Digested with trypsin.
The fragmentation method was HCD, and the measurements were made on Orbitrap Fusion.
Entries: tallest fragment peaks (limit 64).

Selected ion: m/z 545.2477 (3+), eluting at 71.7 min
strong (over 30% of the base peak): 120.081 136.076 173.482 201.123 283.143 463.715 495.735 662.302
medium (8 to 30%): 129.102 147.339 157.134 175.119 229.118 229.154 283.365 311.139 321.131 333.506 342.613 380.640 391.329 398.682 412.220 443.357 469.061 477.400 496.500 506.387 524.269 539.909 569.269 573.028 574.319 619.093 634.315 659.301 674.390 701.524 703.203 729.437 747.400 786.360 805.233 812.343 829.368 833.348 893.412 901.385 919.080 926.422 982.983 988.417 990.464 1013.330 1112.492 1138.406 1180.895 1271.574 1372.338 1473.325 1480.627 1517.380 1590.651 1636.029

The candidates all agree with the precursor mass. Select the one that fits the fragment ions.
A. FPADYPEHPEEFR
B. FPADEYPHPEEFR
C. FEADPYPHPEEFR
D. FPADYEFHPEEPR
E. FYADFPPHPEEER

Answer: E
b and y ions with a match: 1 for A, 1 for B, 1 for C, 1 for D and 9 for E.

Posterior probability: 0.99
Ions assigned: imm. F 120.081; imm. Y 136.076; y1 175.119; a2 283.143; b2 311.139; y6 2+ 398.682; y8 2+ 495.735; y9 2+ 569.269; y5 659.301; y11 2+ 662.302; y7 893.412; y8 990.464